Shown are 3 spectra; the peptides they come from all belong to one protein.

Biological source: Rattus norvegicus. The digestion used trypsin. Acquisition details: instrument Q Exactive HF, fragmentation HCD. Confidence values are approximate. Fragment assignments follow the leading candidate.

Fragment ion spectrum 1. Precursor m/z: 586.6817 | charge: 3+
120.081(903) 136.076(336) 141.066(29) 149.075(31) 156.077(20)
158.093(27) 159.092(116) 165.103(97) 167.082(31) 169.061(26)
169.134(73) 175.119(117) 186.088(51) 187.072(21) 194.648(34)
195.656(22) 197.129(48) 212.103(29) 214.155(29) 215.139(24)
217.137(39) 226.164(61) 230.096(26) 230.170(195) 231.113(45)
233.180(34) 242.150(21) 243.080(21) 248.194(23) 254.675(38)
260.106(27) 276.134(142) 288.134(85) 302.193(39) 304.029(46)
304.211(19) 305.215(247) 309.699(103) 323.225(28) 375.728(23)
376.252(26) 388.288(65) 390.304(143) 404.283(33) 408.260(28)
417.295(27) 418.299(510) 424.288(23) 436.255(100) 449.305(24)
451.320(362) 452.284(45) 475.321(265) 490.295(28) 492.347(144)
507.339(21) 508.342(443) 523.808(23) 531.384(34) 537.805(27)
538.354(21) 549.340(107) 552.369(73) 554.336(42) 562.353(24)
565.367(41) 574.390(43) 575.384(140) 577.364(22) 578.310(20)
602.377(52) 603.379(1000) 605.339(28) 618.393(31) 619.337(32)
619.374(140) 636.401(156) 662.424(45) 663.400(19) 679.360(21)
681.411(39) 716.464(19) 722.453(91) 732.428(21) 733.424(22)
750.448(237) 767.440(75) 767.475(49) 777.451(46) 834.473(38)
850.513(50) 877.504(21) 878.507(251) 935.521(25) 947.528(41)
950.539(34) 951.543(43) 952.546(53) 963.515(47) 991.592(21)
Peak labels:
  603.379 b(3)
  120.081 Imm-F
  418.299 b(1)
  508.342 y(2)
  451.320 y(1)
  475.321 b(2)
  878.507 b(5)
  305.215 tag ion
  750.448 b(4)
  636.401 y(3)
  390.304 a(1)
  276.134 int(QF)
  575.384 a(3)
  619.374 y(3)-NH3
  722.453 a(4)
  767.440 y(4)
  226.164 y(1)++
  186.088 int(GQ)
  850.513 a(5)
  254.675 y(2)++
  618.393 y(3)-H2O
  214.155 int(QL-CO)
  260.106 int(MQ)
  158.093 int(GQ-CO)
  733.424 b(4)-NH3
  242.150 int(QL)
  991.592 b(6)
Best candidate: [+304.2071]-IGQFQLMQGK[+304.2071]
Reliability: 99%

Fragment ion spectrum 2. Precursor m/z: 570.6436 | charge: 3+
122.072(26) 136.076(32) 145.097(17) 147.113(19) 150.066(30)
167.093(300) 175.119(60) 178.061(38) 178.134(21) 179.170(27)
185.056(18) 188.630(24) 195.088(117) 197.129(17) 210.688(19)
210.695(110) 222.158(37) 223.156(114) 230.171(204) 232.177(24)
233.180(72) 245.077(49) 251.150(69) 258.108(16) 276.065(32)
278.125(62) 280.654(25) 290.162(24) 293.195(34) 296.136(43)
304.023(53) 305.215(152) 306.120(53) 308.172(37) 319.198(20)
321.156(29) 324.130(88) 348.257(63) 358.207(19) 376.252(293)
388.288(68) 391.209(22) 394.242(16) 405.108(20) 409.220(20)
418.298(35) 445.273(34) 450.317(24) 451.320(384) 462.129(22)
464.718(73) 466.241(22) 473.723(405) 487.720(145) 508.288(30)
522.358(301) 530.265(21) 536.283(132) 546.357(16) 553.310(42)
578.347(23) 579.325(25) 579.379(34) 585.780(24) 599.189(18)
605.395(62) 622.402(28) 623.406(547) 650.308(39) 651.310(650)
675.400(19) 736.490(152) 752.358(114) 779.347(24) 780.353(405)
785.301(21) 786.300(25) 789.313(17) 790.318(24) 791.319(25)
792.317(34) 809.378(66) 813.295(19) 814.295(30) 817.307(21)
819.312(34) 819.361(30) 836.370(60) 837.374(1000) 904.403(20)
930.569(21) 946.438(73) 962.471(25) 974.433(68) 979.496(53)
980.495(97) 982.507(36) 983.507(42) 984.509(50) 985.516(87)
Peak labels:
  837.374 b(5)
  651.310 b(3)
  623.406 y(3)
  780.353 b(4)
  451.320 y(1)
  522.358 y(2)
  167.093 int(GH-CO)
  376.252 b(1)
  305.215 tag ion
  736.490 y(4)
  487.720 b(6)++
  536.283 b(2)
  195.088 int(GH)
  223.156 int(HI-CO)
  752.358 a(4)
  324.130 int(EGH)
  946.438 a(6)
  251.150 int(HI)
  974.433 b(6)
  809.378 a(5)
  348.257 a(1)
  605.395 y(3)-H2O
  306.120 int(EGH-H2O)
  245.077 int(DE)
  308.172 int(GHI)
  276.065 int(C[+57.0215]D)
  819.361 b(5)-H2O
  508.288 a(2)
  585.780 b(8)-H2O++
  462.129 int(C[+57.0215]DEG)
  930.569 y(6)
  405.108 int(C[+57.0215]DE)
  409.220 int(GHIT)
Best candidate: [+304.2071]-AC[+57.0215]DEGHITAK[+304.2071]
Reliability: 99%

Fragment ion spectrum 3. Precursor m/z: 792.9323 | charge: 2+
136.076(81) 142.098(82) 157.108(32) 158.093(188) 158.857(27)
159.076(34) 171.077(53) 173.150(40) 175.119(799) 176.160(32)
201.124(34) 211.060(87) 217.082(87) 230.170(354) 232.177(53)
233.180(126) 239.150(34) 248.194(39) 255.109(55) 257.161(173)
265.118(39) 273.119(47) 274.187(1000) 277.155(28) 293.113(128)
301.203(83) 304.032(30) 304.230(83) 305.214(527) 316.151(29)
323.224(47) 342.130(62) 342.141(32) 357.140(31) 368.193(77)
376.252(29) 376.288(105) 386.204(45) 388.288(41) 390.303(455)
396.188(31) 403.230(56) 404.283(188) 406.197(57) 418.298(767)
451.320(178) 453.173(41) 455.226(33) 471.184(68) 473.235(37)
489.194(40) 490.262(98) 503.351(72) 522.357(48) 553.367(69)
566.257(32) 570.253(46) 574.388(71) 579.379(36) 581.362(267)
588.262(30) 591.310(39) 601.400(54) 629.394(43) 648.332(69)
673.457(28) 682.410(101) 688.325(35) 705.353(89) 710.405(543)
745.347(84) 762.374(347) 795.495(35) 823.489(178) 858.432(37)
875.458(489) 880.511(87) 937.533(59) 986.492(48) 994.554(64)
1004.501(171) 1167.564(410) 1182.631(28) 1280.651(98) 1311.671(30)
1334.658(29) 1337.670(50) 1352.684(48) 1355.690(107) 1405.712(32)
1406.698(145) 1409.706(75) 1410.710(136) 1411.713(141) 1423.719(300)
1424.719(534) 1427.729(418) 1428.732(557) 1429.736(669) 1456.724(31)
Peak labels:
  274.187 y(2)
  175.119 y(1)
  418.298 b(1)
  710.405 b(3)
  305.214 tag ion
  875.458 y(9)
  390.303 a(1)
  1167.564 y(11)
  762.374 y(8)
  581.362 b(2)
  158.093 y(1)-NH3
  823.489 b(4)
  257.161 y(2)-NH3
  1004.501 y(10)
  293.113 int(YE)
  682.410 a(3)
  490.262 y(4)
  705.353 y(7)
  217.082 int(SE)
  880.511 b(5)
  745.347 y(8)-NH3
  136.076 Imm-Y
  648.332 y(6)
  553.367 a(2)
  994.554 b(7)
  937.533 b(6)
  406.197 int(YEI)
  403.230 y(3)
  986.492 y(10)-H2O
  273.119 int(GGGT)
  386.204 y(3)-NH3
  591.310 y(5)
  265.118 int(YE-CO)
  858.432 y(9)-NH3
  473.235 y(4)-NH3
  688.325 y(7)-NH3
  795.495 a(4)
  159.076 int(GT)
  157.108 y(1)-H2O
  1311.671 b(10)
  316.151 int(SEV)
  1182.631 b(9)
Best candidate: [+304.2071]-LYEIGGGTSEVR
Reliability: 99%

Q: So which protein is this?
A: Isovaleryl-CoA dehydrogenase, mitochondrial (Ivd, P12007).

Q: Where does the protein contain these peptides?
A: IGQFQLMQGK (317-326), ACDEGHITAK (347-356), LYEIGGGTSEVR (400-411).

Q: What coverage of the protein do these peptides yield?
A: A total of 32 of 424 residues (8%).